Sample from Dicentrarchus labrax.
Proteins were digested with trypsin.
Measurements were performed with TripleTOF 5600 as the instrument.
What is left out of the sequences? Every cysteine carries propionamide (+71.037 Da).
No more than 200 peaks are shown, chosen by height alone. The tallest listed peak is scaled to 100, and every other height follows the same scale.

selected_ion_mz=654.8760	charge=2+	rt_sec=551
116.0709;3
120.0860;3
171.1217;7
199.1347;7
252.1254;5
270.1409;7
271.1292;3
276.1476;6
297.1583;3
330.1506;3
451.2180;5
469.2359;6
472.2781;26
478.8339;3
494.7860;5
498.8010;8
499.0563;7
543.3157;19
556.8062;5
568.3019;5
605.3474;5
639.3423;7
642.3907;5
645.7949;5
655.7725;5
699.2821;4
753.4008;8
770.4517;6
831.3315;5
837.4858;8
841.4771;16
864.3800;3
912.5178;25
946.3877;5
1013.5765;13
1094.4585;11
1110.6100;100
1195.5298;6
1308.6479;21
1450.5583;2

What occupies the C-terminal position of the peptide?
Lysine (K).

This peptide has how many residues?
13 amino acid residues.

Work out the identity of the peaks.
472.2781 is y4; 543.3157 is y5 +A; 642.3907 is y6 +V; 770.4517 is y7 +Q; 841.4771 is y8 +A; 912.5178 is y9 +A; 1013.5765 is y10 +T; 1110.6100 is y11 +P; 605.3474 is y12++ +V; 837.4858 is b9

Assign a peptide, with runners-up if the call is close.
{"VVPTAAQVAPVEK": 0.99}

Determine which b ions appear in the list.
b9.

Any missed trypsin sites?
It has none.

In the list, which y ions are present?
y4, y5, y6, y7, y8, y9, y10, y11 and y12.